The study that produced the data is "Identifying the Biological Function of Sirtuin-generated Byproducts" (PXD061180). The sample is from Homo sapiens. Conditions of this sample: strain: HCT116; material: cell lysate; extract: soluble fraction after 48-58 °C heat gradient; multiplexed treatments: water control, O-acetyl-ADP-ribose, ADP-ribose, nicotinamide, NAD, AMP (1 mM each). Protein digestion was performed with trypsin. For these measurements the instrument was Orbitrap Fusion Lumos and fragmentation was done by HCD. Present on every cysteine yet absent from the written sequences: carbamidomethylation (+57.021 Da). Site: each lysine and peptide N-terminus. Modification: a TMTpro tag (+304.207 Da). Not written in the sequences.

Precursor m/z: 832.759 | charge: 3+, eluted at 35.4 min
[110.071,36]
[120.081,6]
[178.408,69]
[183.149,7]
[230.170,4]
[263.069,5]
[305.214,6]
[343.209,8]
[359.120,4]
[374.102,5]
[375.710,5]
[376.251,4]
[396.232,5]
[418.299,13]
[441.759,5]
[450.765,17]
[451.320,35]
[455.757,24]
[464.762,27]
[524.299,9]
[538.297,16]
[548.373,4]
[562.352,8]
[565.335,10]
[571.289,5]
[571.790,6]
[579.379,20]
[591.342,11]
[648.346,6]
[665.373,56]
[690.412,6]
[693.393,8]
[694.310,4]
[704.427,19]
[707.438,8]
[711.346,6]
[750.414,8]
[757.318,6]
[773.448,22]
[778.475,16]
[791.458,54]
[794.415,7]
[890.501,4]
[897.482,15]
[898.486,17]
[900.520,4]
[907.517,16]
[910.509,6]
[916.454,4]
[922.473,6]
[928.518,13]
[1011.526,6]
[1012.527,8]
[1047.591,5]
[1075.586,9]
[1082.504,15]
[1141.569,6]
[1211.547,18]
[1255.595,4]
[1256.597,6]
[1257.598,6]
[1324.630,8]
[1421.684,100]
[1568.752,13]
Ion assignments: 343.209 = y3 +PAR | 665.373 = y6 +PPQ | 794.415 = y7 +E | 922.473 = y8 +Q | 1082.504 = y9 +C | 1211.547 = y10 +E | 1324.630 = y11 +I | 1421.684 = y12 +P | 711.346 = y12++ | 1568.752 = y13 +F | 376.251 = b1 +A | 591.342 = b3 +NT | 704.427 = b4 +L | 791.458 = b5 +S | 928.518 = b6 +H | 464.762 = b6++ | 1075.586 = b7 +F | 538.297 = b7++ | 916.454 = b13++ | 648.346 = y6-NH3 | 773.448 = b5-H2O | 910.509 = b6-H2O | 455.757 = b6-H2O++ | 900.520 = a6 | 1047.591 = a7 | 757.318 = PIECQE internal | 110.071 = Imm-H | 120.081 = Imm-F | 305.214 = tag ion
Suggested sequence: ANTLSHFPIECQEPPQPAR - very high, 99%
Modified residues: only the fixed ones
Elemental formula: C103[13C]7H171N29[15N]2O33S
Matched intensity: 58%
Cleavages seen: 13 of 18
Source protein: TBC1 domain family member 1 (TBC1D1, Q86TI0)
Protein positions: 594-612
Taxon: Homo sapiens
Measured neutral mass: 2495.255 Da